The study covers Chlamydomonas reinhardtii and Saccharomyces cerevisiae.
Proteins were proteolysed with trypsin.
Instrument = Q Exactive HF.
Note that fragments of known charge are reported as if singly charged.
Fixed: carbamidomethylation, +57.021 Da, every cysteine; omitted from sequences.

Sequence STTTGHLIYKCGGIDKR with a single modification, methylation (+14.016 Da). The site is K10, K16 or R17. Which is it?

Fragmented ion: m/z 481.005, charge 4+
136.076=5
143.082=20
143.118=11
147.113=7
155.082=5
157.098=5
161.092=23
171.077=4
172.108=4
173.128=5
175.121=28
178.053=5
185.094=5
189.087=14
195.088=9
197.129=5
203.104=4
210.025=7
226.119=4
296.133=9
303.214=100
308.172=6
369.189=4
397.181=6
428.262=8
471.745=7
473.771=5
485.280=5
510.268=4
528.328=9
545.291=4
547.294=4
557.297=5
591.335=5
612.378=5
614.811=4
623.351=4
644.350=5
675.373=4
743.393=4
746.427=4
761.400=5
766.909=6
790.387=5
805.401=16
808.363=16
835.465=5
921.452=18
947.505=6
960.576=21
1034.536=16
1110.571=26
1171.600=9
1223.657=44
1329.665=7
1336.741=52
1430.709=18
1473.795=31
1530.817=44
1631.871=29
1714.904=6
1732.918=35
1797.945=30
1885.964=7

The answer is K10, corresponding to STTTGHLIYK(+14.02)CGGIDKR. A modification at K10 accounts for y2 at 303.214 and y7 at 805.401, whereas one at K16 does not. Checked against y1 at 175.121, y2 at 303.214 and y7 at 805.401: K10 fits, no fit for R17.

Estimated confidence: 90%
Explained peaks:
303.214: y2
1336.741: y11
1530.817: y13
1223.657: y10
1732.918: y15
1473.795: y12
1631.871: y14
175.121: y1
1110.571: y9
161.092: a2
805.401: y7
189.087: b2
195.088: GH internal
296.133: TGH internal
947.505: y8
1714.904: y15-H2O
308.172: GHL internal
397.181: TTGH internal
136.076: imm(Y)
203.104: TT internal
171.077: b2-H2O